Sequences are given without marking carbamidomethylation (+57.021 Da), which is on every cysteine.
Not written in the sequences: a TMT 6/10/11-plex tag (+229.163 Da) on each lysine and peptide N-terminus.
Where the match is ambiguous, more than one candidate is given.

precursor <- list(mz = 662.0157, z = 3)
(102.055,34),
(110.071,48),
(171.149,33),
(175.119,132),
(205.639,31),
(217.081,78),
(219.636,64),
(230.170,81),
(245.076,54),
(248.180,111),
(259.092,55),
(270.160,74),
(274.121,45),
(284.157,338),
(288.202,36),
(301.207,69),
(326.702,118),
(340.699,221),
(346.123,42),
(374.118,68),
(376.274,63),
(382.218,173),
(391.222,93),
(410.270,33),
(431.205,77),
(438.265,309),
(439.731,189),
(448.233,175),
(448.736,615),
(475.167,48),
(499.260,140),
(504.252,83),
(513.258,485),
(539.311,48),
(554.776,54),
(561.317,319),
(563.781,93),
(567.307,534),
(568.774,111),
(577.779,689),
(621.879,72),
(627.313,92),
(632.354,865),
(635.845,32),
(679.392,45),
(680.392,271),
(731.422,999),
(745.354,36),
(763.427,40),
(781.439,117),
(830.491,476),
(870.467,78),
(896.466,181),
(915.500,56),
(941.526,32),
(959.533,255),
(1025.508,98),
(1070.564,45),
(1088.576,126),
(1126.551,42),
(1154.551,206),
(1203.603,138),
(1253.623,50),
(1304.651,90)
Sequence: AHELTDEEVVALCLR 99%
Elemental formula: C82[13C]4H143N22[15N]O28S
Precursor mass error: -2.3 ppm
Matched intensity: 90%
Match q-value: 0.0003
Protein match: 3-hydroxy-3-methylglutaryl coenzyme A reductase (CTHT_0055290, G0SBZ0)
Location: 723-737
Species: Chaetomium thermophilum
Neutral mass: 1983.025 Da
Peaks accounted for:
| m/z | ion |
|---|---|
| 102.055 | imm E |
| 110.071 | imm H |
| 175.119 | y1 |
| 217.081 | internal TD |
| 219.636 | b2++ |
| 230.170 | intact tag |
| 245.076 | internal DE |
| 259.092 | internal EE |
| 274.121 | internal LC |
| 284.157 | b3++ |
| 288.202 | y2 |
| 301.207 | b1 |
| 340.699 | b4++ |
| 346.123 | internal TDE |
| 374.118 | internal DEE |
| 382.218 | b5-H2O++ |
| 391.222 | b5++ |
| 410.270 | a2 |
| 431.205 | y3-NH3 |
| 438.265 | b2 |
| 439.731 | b6-H2O++ |
| 448.233 | y3 |
| 448.736 | b6++ |
| 475.167 | internal TDEE |
| 504.252 | b7-H2O++ |
| 513.258 | b7++ |
| 539.311 | a3 |
| 561.317 | y4 |
| 567.307 | b3 |
| 568.774 | b8-H2O++ |
| 577.779 | b8++ |
| 627.313 | b9++ |
| 632.354 | y5 |
| 680.392 | b4 |
| 731.422 | y6 |
| 763.427 | b5-H2O |
| 781.439 | b5 |
| 830.491 | y7 |
| 896.466 | b6 |
| 941.526 | y8-H2O |
| 959.533 | y8 |
| 1025.508 | b7 |
| 1070.564 | y9-H2O |
| 1088.576 | y9 |
| 1126.551 | a8 |
| 1154.551 | b8 |
| 1203.603 | y10 |
| 1253.623 | b9 |
| 1304.651 | y11 |

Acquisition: Organism(s): Thermochaetoides thermophila. The sample: strain: CGMCC 3.17990; material: mycelium; medium: CCM medium; time: 3 days growth; temperature: 30, 50 and 55 °C mixed in one TMT set; fraction: 6. Digestion protease: trypsin. Run on Q Exactive Plus, fragmented with HCD.